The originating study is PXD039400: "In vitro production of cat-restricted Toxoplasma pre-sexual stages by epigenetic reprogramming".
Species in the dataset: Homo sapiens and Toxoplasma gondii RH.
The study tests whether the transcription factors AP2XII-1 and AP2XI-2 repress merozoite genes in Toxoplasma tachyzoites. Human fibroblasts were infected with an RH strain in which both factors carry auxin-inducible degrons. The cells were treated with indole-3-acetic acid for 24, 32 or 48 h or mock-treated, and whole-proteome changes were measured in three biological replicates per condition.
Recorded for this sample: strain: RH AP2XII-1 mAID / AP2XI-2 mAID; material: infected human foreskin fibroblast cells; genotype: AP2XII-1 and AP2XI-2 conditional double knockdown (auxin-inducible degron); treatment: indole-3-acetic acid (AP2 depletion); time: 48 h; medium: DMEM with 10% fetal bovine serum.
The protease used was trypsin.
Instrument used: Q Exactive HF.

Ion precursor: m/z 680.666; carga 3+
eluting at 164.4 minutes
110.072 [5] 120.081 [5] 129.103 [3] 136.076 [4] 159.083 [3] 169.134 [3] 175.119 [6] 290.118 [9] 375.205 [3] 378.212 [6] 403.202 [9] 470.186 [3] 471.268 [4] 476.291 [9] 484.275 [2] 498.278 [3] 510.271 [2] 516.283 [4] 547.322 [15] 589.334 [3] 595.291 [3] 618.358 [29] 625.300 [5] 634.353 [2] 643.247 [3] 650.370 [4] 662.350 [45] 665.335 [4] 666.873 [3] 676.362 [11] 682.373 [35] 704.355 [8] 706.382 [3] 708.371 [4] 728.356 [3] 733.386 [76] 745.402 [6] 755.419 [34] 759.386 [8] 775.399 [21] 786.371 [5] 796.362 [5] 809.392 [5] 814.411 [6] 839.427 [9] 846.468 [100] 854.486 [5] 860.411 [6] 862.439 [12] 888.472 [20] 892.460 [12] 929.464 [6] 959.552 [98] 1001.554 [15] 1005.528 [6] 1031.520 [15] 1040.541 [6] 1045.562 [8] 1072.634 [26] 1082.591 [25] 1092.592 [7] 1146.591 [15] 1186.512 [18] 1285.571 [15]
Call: DDDTNFHIDLVHAASTLR
Certainty: fairly confident, 90%
Modifications: none
Molecular formula: C87H134N26O31
Explained intensity: 21%
Backbone bonds with an ion: 8 of 17
Measured neutral mass: 2038.976 Da
Assignments:
110.072  imm H
120.081  imm F
175.119  y1
378.212  y7²⁺
476.291  y4
547.322  y5
589.334  y11-H2O²⁺
618.358  y6
666.873  y12²⁺
755.419  y7
854.486  y8
1082.591  y10
1186.512  b10
1285.571  b11
Likely interfering peptide: TGMILLAGEITSR/2 at m/z 681.38, with b3 290.118, b4 403.202, b5 516.283, y6 662.350, y7 733.386, y8 846.468, y9 959.552, y10 1072.634